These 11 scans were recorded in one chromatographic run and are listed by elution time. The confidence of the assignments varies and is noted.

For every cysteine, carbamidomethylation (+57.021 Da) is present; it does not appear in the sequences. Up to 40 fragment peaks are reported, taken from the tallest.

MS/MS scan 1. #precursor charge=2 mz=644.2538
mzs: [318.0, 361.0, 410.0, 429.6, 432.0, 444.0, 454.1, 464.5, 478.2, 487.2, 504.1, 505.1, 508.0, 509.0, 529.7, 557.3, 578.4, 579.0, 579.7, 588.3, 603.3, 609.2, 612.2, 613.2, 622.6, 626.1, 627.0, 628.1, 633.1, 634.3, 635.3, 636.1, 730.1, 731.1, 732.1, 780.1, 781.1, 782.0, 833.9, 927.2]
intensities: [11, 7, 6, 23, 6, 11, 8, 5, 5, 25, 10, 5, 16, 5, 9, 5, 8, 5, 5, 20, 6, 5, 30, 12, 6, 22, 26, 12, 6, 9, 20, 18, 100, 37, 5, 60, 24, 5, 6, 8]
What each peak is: 361.0 -> b4 | 454.1 -> y4 | 508.0 -> b5 | 509.0 -> b5+i | 609.2 -> y6-NH3 | 626.1 -> y6 | 635.3 -> precursor-H2O^2 | 780.1 -> y8 | 781.1 -> y8+i | 927.2 -> y9
Call: MGGDM[+15.9949]PGGDYSGK
Confidence: 0.55
Competing matches: anything else [0.45]

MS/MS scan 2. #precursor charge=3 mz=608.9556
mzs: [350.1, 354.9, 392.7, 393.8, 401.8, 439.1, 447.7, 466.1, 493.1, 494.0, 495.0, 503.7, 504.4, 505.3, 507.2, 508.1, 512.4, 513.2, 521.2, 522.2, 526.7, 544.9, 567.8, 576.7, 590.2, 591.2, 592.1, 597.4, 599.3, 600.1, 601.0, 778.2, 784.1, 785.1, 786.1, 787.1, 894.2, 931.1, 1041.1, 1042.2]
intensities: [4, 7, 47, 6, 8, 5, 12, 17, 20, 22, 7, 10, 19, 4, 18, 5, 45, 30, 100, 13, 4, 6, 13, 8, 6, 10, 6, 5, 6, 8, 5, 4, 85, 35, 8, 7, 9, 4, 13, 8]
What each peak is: 354.9 -> b7^2 | 392.7 -> y8^2 | 447.7 -> b9^2 | 466.1 -> b5 or y9^2 | 493.1 -> y10-NH3^2 or y10-H2O^2 | 512.4 -> b10-H2O^2 or b10-NH3^2 | 521.2 -> b10^2 | 600.1 -> y6 | 784.1 -> y8 | 785.1 -> y8+i | 894.2 -> b9 | 931.1 -> y9 | 1041.1 -> b10 | 1042.2 -> b10+i
Call: LTHGGENNAFPSPSPDGK
Confidence: 0.85
Competing matches: anything else [0.15]
Monoisotopic mass: 1823.8438 Da | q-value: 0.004

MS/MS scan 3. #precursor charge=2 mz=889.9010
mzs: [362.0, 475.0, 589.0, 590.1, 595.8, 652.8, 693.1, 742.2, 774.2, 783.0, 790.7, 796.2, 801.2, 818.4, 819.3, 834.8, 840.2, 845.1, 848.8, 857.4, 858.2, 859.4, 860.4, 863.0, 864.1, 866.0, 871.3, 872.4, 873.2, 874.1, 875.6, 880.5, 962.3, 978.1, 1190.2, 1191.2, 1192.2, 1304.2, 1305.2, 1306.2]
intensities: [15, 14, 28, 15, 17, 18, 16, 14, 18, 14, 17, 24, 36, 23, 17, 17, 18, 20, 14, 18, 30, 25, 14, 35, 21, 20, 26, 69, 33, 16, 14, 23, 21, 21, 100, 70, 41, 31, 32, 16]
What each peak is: 362.0 -> b3 | 475.0 -> b4 | 589.0 -> b5 | 595.8 -> y10^2 | 652.8 -> y11^2 | 693.1 -> y5 | 783.0 -> b7-H2O | 801.2 -> b7 | 845.1 -> y7-H2O | 863.0 -> y7 | 864.1 -> y7+i | 880.5 -> precursor-H2O^2 | 978.1 -> y8 | 1190.2 -> y10 | 1191.2 -> y10+i | 1304.2 -> y11
Call: TMEINPDN[+0.9840]GIM[+15.9949]EELR
Confidence: 0.95
Monoisotopic mass: 1777.7863 Da | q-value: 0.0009

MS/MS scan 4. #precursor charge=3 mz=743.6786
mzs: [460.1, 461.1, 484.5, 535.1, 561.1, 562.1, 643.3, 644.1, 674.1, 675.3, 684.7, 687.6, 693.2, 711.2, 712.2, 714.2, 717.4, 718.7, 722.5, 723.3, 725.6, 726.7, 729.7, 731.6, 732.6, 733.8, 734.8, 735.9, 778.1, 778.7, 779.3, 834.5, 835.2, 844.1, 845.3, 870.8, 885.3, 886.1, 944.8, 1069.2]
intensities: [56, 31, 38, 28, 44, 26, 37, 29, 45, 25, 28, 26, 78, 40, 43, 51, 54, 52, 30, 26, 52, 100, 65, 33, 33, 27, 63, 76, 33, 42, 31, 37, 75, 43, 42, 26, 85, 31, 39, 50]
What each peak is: 460.1 -> y4 | 561.1 -> y5 | 674.1 -> y6 | 684.7 -> b12-NH3^2 or b12-H2O^2 | 693.2 -> b12^2 | 778.1 -> b14^2 | 835.2 -> b15^2 | 844.1 -> y8 | 885.3 -> b16^2
Call: YEDNFDSNSN[+0.9840]VVVAITPTDK
Confidence: 0.20
Competing matches: YEDNFDSN[+0.9840]SNVVVAITPTDK [0.15]; anything else [0.65]
Same sequence; the site is what is uncertain.

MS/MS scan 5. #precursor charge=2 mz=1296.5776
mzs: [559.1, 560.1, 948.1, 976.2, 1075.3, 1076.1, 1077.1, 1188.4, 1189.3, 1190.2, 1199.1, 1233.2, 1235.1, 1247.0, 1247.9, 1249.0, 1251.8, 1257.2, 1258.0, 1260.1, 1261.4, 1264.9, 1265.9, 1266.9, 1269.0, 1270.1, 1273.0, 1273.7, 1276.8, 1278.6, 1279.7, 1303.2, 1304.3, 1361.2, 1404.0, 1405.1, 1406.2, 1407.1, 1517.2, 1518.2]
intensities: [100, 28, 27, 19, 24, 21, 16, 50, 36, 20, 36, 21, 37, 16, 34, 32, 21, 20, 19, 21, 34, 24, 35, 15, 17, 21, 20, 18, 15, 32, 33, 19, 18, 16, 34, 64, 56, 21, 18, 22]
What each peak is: 559.1 -> y5 | 560.1 -> y5+i | 948.1 -> y9 | 1075.3 -> b10 | 1188.4 -> b11 | 1189.3 -> b11+i | 1233.2 -> y12 | 1247.0 -> y24^2
Call: VPGYGLCTNIINGGVECGGN[+0.9840]GPDDR
Confidence: 0.35
Competing matches: anything else [0.65]

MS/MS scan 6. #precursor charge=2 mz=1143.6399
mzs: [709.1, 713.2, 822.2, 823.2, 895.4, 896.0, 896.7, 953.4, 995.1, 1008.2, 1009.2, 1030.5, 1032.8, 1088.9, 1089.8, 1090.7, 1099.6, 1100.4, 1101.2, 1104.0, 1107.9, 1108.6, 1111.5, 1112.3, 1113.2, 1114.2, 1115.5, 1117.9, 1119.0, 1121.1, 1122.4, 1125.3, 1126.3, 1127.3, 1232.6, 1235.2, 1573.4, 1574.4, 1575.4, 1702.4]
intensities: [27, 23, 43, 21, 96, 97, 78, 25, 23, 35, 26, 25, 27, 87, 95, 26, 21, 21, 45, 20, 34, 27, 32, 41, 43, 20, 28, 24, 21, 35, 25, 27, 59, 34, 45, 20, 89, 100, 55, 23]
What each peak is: 709.1 -> y6 | 713.2 -> b7 | 822.2 -> y7 | 823.2 -> y7+i | 895.4 -> a9 | 995.1 -> y18^2 | 1008.2 -> y9 | 1009.2 -> y9+i | 1030.5 -> y19^2 | 1235.2 -> y11 | 1573.4 -> y14
Call: IIASSIQPLQNLSVLNYVEGK
Confidence: 0.80
Competing matches: anything else [0.20]

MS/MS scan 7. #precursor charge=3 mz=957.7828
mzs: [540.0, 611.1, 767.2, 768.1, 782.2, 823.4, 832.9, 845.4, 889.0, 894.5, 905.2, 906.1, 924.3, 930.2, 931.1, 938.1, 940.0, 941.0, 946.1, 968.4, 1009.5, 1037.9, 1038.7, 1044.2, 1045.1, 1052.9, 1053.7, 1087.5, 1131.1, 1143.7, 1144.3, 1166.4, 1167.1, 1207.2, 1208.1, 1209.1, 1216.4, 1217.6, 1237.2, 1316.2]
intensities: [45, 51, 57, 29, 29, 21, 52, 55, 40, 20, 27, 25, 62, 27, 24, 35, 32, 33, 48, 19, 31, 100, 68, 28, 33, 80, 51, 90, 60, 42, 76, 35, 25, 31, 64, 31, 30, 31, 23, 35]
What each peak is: 540.0 -> y4 | 611.1 -> y5 | 767.2 -> y7 | 768.1 -> y7+i | 782.2 -> b14^2 | 823.4 -> y14-H2O^2 | 832.9 -> b15^2 | 905.2 -> b16-H2O^2 | 930.2 -> y8 | 1044.2 -> y9 | 1052.9 -> b18^2 | 1131.1 -> b20^2 | 1166.4 -> b21^2
Call: MGYAPEEETTVLELTYNYGVAEYTK
Confidence: 0.90
Monoisotopic mass: 2870.3208 Da | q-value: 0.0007

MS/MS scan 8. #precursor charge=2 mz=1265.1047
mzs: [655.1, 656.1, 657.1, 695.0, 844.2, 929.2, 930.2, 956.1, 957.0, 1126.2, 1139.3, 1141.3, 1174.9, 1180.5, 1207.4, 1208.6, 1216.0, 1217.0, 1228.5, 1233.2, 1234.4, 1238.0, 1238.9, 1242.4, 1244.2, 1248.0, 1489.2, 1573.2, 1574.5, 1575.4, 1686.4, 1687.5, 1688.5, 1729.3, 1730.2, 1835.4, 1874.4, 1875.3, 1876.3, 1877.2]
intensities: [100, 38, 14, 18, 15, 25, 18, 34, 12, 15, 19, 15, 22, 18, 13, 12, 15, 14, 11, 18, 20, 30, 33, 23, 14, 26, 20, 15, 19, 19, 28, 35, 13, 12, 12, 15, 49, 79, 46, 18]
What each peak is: 655.1 -> y6 | 656.1 -> y6+i | 695.0 -> b6 | 956.1 -> y9 | 957.0 -> y9+i | 1126.2 -> y11 | 1139.3 -> b10 | 1686.4 -> b15 | 1687.5 -> b15+i
Call: IEHTDVPLSFYTGILGMPGM[+15.9949]TAY
Confidence: 0.70
Competing matches: anything else [0.30]

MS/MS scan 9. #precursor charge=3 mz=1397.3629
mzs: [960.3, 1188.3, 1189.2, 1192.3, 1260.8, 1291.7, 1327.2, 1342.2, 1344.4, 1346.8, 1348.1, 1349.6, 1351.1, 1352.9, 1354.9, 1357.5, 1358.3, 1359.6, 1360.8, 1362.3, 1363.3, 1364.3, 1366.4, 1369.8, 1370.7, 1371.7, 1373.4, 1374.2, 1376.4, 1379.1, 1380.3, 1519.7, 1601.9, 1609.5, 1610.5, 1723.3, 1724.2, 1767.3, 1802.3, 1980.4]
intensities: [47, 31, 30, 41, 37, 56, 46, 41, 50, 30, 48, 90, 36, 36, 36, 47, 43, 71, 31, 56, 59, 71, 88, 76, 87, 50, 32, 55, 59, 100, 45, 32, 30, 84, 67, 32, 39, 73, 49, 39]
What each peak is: 1291.7 -> y25^2 | 1609.5 -> y31^2 | 1723.3 -> y33^2 | 1767.3 -> y34^2 | 1802.3 -> y35^2 | 1980.4 -> y38^2
Call: VEINEASNNPQALLLEAVHSAGYYGALGNSLM[+15.9949]AQEATLGR with an M+2 precursor
Confidence: 0.90
Monoisotopic mass: 4187.0593 Da | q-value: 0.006

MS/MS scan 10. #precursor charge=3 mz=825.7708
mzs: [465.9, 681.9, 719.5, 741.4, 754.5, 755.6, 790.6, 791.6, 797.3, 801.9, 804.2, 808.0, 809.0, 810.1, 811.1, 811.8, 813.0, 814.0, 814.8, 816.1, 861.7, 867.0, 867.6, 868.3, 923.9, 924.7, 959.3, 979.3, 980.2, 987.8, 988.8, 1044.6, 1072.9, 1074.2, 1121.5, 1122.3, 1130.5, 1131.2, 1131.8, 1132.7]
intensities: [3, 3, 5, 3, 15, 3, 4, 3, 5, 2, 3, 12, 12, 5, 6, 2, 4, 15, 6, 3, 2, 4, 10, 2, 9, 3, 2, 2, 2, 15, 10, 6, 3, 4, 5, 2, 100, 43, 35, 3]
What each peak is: 754.5 -> y14^2 | 811.1 -> y15^2 | 867.6 -> y16^2 | 923.9 -> y17^2 | 987.8 -> y18^2 | 1044.6 -> y19^2 | 1130.5 -> y21^2
Call: SQN[+0.9840]GIQLLLAAEQEAQHIVNAAR
Confidence: 0.85
Competing matches: anything else [0.15]
Monoisotopic mass: 2474.2877 Da

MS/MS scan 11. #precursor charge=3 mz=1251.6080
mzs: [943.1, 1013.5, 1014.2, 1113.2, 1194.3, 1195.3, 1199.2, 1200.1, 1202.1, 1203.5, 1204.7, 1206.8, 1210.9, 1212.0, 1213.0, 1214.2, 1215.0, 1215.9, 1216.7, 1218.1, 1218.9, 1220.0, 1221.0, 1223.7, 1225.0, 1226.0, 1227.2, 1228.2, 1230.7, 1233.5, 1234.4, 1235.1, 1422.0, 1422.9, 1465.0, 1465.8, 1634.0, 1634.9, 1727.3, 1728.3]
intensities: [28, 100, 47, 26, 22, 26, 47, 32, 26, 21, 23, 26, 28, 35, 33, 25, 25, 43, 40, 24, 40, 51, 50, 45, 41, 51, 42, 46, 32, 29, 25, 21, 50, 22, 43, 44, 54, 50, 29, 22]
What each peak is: 1013.5 -> y19^2 | 1206.8 -> b24-H2O^2 | 1215.9 -> b24^2 | 1422.0 -> y27^2 | 1465.0 -> y28^2
Call: GEWLPGLASPAYLN[+0.9840]GSLPGDNGFDPLGLAEDPENLR
Confidence: 0.30
Competing matches: GEWLPGLASPAYLNGSLPGDN[+0.9840]GFDPLGLAEDPENLR [0.15]; anything else [0.55]
Same sequence; the site is what is uncertain.

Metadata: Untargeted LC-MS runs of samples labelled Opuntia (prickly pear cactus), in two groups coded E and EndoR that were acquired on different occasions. enzyme=trypsin. Fragmentation by CID. Fragment tolerance: 0.5 m/z.